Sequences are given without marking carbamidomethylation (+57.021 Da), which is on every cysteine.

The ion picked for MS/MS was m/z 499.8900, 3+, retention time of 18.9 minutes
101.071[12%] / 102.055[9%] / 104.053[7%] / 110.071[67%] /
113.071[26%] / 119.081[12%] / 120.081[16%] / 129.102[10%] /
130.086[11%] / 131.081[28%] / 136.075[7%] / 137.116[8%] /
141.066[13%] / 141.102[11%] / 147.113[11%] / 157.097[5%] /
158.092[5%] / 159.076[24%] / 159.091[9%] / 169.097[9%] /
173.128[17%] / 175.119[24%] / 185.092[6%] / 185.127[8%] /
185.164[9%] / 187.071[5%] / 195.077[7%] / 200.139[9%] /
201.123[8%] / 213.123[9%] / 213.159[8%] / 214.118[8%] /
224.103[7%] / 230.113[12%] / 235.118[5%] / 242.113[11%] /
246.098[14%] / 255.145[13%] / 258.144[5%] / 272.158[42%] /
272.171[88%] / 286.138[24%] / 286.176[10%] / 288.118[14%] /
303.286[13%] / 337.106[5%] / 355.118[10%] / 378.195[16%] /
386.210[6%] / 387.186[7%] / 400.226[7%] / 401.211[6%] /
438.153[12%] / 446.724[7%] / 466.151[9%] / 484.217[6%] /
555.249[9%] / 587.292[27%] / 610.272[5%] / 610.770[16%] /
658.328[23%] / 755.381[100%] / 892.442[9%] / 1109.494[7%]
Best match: GTTQ[+0.9840]GCHPAWEPR, 0.70 or GTTQGCHPAWEPR isolated at M+1, 0.30
Neutral mass: 1496.648 Da
Ions assigned (top candidate): 102.055 (E immonium), 110.071 (H immonium), 131.081 (a2+), 141.066 (b2-H2O+), 141.102 (int. PA-CO), 158.092 (y1-NH3+), 159.076 (b2+), 159.091 (W immonium), 169.097 (int. PA), 175.119 (y1+), 187.071 (int. Q[+0.9840]G), 235.118 (int. HP), 242.113 (b3-H2O+), 255.145 (y2-NH3+), 272.171 (y2+), 288.118 (int. TQ[+0.9840]G), 355.118 (int. GCH), 378.195 (y6++), 401.211 (y3+), 446.724 (y7++), 484.217 (int. PAWE), 555.249 (y9++), 587.292 (y4+), 610.770 (y10-H2O++), 658.328 (y5+), 755.381 (y6+), 892.442 (y7+), 1109.494 (y9+)

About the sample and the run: The sample comes from Homo sapiens. Sample conditions: strain: HEK293; material: cells; extract: total proteome; method: SILAC labelling; fraction: 04. Proteins were cut into peptides with trypsin. Fragmentation technique: HCD.